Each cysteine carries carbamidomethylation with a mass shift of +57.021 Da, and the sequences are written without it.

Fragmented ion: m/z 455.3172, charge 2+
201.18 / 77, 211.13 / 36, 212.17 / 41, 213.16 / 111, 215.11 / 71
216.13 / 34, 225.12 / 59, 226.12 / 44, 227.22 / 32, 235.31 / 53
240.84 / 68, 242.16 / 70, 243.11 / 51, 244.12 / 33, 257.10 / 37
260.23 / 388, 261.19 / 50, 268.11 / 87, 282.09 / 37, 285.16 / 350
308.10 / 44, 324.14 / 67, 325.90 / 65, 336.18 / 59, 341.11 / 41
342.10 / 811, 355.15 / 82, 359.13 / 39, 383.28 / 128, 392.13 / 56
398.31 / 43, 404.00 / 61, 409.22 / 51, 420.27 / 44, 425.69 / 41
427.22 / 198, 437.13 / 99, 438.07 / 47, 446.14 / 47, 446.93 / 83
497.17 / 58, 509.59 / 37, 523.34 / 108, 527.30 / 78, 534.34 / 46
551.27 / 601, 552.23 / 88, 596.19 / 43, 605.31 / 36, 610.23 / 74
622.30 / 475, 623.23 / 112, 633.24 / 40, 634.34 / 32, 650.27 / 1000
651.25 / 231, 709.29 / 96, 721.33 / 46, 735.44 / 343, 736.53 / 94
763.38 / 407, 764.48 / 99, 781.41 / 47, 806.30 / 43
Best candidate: RLIPAVLK
Confidence in the match: highly likely
Modified residues: none
Molecular formula: C43H80N12O9
Calculated monoisotopic mass: 908.6171 Da
Precursor error: +3.0 ppm
Cleavages seen: 4 of 7
Protein: DEAD-box ATP-dependent RNA helicase CshB (cshB, P54475)
Position in protein: 33-40
Species: Bacillus subtilis
Peak annotations: 260.23 = y(2); 355.15 = a(3); 359.13 = y(3); 383.28 = b(3); 523.34 = a(5); 527.30 = y(5); 534.34 = b(5)-NH3; 551.27 = b(5); 552.23 = b(5) iso1; 633.24 = b(6)-NH3; 650.27 = b(6); 651.25 = b(6) iso1; 763.38 = b(7); 764.48 = b(7) iso1

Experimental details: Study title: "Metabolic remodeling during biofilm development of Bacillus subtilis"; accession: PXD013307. Species sampled: Bacillus subtilis subsp. subtilis NCIB 3610 = ATCC 6051 = DSM 10. Experimental condition: strain: NCIB 3610; material: pellicle biofilm cells; time: 32 h. Protease used: trypsin. Fragmentation method: HCD. Fragments were measured at unit resolution, so match them within 0.5 m/z.